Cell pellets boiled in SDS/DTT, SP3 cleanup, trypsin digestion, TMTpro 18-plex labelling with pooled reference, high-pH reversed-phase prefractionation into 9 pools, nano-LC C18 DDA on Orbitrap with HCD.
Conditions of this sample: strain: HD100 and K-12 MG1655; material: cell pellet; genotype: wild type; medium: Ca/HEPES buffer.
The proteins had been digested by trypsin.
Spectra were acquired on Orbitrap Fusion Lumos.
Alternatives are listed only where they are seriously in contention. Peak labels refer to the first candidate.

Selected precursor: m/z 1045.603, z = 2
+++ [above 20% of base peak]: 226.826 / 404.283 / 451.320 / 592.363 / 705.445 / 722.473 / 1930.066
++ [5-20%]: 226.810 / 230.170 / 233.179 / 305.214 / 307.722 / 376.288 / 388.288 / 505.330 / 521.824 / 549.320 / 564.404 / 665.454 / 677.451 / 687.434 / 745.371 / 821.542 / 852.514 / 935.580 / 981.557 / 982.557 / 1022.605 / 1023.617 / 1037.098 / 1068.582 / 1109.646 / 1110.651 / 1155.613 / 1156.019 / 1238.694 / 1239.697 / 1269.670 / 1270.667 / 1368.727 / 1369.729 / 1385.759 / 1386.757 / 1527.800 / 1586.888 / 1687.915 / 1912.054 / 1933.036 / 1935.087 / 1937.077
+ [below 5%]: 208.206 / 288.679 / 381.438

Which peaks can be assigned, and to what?
451.320 [y1 +K(tmtpro)], 564.404 [y2 +L], 665.454 [y3 +T], 722.473 [y4 +G], 821.542 [y5 +V], 935.580 [y6 +N], 1109.646 [y8 +SS], 1238.694 [y9 +E], 1385.759 [y10 +F], 404.283 [b1 +(tmtpro)-V], 505.330 [b2 +T], 592.363 [b3 +S], 705.445 [b4 +I], 852.514 [b5 +F], 981.557 [b6 +E], 1068.582 [b7 +S], 1155.613 [b8 +S], 1269.670 [b9 +N], 1368.727 [b10 +V], 687.434 [b4-H2O], 376.288 [a1], 677.451 [a4], 1037.098 [parent-NH3++], 305.214 [intact tag], 982.557 [b6 iso1], 1110.651 [y8 iso1], 1239.697 [y9 iso1], 1369.729 [b10 iso1]

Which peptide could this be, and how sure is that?
(tmtpro)-VTSIFESSNVGTLK(tmtpro)
Posterior probability: 0.99
Alternatives: none in contention

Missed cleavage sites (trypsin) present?
None present.

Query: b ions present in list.
b1, b2, b3, b4, b5, b6, b7, b8, b9 and b10.

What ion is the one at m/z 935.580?
For m/z 935.580, the assignment is y6: the last 6 residues (NVGTLK), charge 1+.

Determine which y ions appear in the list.
y1, y2, y3, y4, y5, y6, y8, y9 and y10.